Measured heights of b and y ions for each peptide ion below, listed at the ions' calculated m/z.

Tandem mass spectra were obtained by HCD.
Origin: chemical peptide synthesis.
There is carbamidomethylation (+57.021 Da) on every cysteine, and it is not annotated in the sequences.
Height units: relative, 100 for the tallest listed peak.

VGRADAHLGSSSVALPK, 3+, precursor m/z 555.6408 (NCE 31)
147.113(16) y1
157.097(2) b2
244.166(87) y2
313.198(2) b3
354.183(79) b7++
357.250(5) y3
410.725(23) b8++
428.287(5) y4
439.236(16) b9++
482.752(8) b10++
499.262(34) b5
526.268(9) b11++
569.784(27) b12++
570.299(31) b6
583.830(10) y12++
614.387(5) y6
619.318(27) b13++
641.344(2) y13++
654.836(100) b14++
701.419(6) y7
707.358(41) b7
711.378(14) b15++
788.451(8) y8
820.442(2) b8
845.473(47) y9
958.557(17) y10

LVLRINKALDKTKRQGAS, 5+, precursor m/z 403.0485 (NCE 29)
106.050(45) y1
177.087(2) y2
213.160(25) b2
323.685(2) y6++
368.544(5) y10+++
374.209(12) y7++
392.223(22) y11+++
434.921(10) y12+++
438.257(62) y8++
454.806(8) b8++
472.935(2) y13+++
482.345(5) b4
495.770(45) y9++
510.630(2) y14+++
518.268(10) y5
552.312(100) y10++
562.664(30) y15+++
587.831(83) y11++
600.359(77) y16+++
646.363(10) y6
651.878(8) y12++
747.411(12) y7

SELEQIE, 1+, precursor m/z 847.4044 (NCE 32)
148.060(27) y1
217.082(100) b2
261.145(15) y2
330.166(75) b3
389.203(9) y3
459.209(52) b4
587.267(21) b5
700.351(9) b6

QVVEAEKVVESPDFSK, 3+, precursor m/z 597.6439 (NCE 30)
147.113(19) y1
228.134(30) b2
234.145(20) y2
297.150(18) y5++
327.203(5) b3
340.666(4) y6++
381.213(36) y3
568.303(20) y10++
593.293(50) y5
632.825(10) y11++
668.343(42) y12++
680.325(68) y6
732.864(62) y13++
782.399(93) y14++
809.368(85) y7
831.933(13) y15++
908.436(100) y8
1007.504(49) y9
1135.599(5) y10
1335.679(3) y12

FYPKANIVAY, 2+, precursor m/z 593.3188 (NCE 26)
182.081(71) y1
253.118(81) y2
311.139(36) b2
352.187(4) y3
417.729(10) b7++
438.253(19) y8++
467.263(12) b8++
502.782(6) b9++
607.324(3) b5
721.367(10) b6
778.446(2) y7
834.451(70) b7
875.499(100) y8
933.519(42) b8
1004.556(26) b9
1038.562(2) y9

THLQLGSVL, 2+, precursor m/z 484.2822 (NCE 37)
132.102(84) y1
231.170(21) y2
239.114(100) b2
240.632(5) b4++
352.198(89) b3
480.257(86) b4
593.341(27) b5
650.362(19) b6
737.394(23) b7
836.462(5) b8